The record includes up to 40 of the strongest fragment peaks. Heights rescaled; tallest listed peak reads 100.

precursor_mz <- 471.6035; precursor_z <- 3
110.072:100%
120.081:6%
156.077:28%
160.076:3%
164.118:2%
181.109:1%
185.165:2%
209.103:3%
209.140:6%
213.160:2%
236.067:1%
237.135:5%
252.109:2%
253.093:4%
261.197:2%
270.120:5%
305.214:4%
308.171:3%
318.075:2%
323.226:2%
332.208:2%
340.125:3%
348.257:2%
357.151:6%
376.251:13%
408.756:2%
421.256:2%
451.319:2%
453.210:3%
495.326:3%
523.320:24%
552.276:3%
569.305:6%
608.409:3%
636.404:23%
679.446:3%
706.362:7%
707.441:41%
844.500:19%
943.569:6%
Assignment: [TMTpro]-AFLAHVLSNH, 99%
PTMs: a TMTpro tag on the N-terminus; Chemical formula: C59[13C]7H102N16[15N]2O16; Calculated mass: 1411.7897 Da; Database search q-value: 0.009; Source protein: ATP synthase subunit alpha (ATP5F1A, A0A9F2WLS9); Residues: 510-519; Taxon: Python bivittatus; Precursor neutral mass: 1411.789 Da; Order not fixed by the main ion series: none
Identified fragments:
110.072 imm(H)
120.081 imm(F)
156.077 y(1)+
181.109 internal-AH-CO
185.165 internal-VL-CO
209.103 internal-AH
209.140 internal-HV-CO
213.160 internal-VL
237.135 internal-HV
252.109 y(2)-H2O+
253.093 y(2)-NH3+
270.120 y(2)+
305.214 tag ion
308.171 internal-AHV
340.125 y(3)-NH3+
348.257 a(1)+
357.151 y(3)+
376.251 b(1)+
421.256 internal-LAHV
453.210 y(4)-NH3+
495.326 a(2)+
523.320 b(2)+
552.276 y(5)-NH3+
569.305 y(5)+
608.409 a(3)+
636.404 b(3)+
679.446 a(4)+
706.362 y(6)+
707.441 b(4)+
844.500 b(5)+
943.569 b(6)+

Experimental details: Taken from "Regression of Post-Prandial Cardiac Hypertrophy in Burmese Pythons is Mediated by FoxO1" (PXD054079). Sample species: Python bivittatus. The study asks how post-prandial cardiac hypertrophy in Burmese pythons regresses during fasting after a meal. Python ventricular tissue from several feeding timepoints (2 pythons per timepoint, 2 preparations per ventricle) was profiled by TMT-based proteomics alongside transcriptomics, and FoxO1 function was tested in cultured cardiomyocytes treated with post-fed python plasma. Experimental condition: material: heart ventricle tissue; mixed: pooled feeding timepoints (TMT multiplex). Cleaved with trypsin. Spectrometer: Q Exactive HF-X. Fragment m/z values are singly charged equivalents where a charge could be assigned, and as recorded otherwise.